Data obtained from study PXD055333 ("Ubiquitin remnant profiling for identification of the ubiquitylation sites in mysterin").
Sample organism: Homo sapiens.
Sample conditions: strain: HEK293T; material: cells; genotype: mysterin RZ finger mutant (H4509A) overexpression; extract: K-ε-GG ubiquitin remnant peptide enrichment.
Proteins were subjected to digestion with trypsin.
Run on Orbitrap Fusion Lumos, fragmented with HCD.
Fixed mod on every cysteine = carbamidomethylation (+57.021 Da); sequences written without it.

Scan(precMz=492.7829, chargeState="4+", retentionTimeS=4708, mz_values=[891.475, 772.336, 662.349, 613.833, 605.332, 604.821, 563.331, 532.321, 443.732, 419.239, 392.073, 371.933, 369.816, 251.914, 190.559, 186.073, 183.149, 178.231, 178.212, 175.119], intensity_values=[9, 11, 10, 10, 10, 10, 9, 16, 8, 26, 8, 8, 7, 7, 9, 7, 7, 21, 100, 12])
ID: FAK[GG]IHISVSEPIIPFR
Estimated probability: 90%
Next best: nothing close
Molecular formula: C93H146N24O23; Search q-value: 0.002; Source protein: Elongation factor-like GTPase 1 (EFL1, Q7Z2Z2); Residues: 678-693; Neutral mass: 1967.102 Da; Stretches of unproven order: F1-E10, P14-F15
Fragment annotation:
175.119,y1
419.239,y3
532.321,y4
604.821,b10-H2O(2+)
613.833,b10(2+)
662.349,b11(2+)